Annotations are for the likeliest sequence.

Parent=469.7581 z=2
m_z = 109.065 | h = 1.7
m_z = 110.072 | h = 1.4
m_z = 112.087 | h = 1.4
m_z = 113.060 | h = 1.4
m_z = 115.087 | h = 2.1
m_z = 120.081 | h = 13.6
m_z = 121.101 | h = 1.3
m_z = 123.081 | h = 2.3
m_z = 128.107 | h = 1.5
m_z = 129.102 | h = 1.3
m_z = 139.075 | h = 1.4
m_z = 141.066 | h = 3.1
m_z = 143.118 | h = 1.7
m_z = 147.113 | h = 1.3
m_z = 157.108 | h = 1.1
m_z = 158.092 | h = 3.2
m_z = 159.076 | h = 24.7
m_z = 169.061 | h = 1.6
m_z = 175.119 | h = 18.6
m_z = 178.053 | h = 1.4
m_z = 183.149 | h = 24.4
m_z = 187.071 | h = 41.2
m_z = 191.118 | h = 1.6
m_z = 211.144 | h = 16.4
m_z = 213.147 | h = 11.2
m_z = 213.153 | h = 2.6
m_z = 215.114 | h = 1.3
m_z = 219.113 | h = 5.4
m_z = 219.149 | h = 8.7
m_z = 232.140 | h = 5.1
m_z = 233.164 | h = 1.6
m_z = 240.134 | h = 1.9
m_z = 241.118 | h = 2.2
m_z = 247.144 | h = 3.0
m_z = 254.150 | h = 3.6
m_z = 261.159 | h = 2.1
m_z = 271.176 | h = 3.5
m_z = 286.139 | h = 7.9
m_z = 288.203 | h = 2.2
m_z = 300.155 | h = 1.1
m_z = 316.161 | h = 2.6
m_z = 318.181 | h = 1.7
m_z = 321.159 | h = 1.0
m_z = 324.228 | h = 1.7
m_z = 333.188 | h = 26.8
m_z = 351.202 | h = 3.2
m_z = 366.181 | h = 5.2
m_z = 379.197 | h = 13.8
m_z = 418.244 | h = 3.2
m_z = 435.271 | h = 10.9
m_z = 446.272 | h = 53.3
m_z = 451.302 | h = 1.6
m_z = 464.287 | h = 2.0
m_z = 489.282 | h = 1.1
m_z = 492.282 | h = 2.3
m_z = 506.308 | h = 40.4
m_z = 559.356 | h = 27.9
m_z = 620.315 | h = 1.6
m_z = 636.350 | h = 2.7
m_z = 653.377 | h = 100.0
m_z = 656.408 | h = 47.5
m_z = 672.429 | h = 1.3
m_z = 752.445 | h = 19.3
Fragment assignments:
y1 175.119
y2 288.203
y3 435.271
y4 506.308
y5 653.377
y6 752.445
b2 187.071
b3 286.139
y1-H2O 157.108
y1-NH3 158.092
y2-NH3 271.176
y3-NH3 418.244
y4-NH3 489.282
y5-NH3 636.350
b2-H2O 169.061
a2 159.076
internal FA-CO 191.118
internal FA 219.113
internal VF-CO 219.149
internal FI-CO 233.164
internal VF 247.144
internal FI 261.159
internal AVF 318.181
internal FAF 366.181
imm(R-NH3) 112.087
imm(F) 120.081
Peptide: DAVFAFIR (confidence 0.99)
Molecular formula: C45H67N11O11 | Mass error: -0.5 ppm | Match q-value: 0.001 | Measured neutral mass: 937.502 Da | Order taken from the database: D1-A2

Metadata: The material is from Nicotiana benthamiana. Experimental condition: material: leaf; extract: streptavidin-enriched biotinylated proteins; treatment: biotin labelling; method: Q Exactive HF, top7; pooled peak list. The peptides come from proteins digested with trypsin. The software merged each recognised isotope cluster into one peak at charge 1.